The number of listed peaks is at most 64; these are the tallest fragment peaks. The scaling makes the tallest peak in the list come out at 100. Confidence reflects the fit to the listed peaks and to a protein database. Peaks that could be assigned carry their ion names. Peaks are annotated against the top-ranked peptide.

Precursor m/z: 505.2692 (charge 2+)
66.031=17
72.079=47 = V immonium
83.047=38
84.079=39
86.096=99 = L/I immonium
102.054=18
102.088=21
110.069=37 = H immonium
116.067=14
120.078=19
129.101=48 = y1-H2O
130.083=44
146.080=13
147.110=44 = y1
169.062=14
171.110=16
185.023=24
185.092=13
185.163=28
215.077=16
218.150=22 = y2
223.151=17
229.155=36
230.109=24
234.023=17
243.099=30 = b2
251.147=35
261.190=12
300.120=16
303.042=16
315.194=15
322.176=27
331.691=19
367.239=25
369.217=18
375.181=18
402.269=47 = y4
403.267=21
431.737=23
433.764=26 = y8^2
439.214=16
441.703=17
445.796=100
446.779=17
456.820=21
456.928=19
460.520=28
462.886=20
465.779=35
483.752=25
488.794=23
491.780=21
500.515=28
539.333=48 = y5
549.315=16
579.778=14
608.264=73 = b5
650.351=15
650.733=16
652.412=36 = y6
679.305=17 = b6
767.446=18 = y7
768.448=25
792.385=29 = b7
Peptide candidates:
  (fo)-DVDLHALAK, 0.75
Precursor neutral mass: 1008.524 Da

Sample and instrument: The sample is from Morus alba. The sample: material: suspension culture cells; extract: total protein, phenol extraction, tryptic digest; time: 24 h. The peptides come from proteins digested with trypsin. Instrument: 6550 iFunnel Q-TOF LC/MS, CID.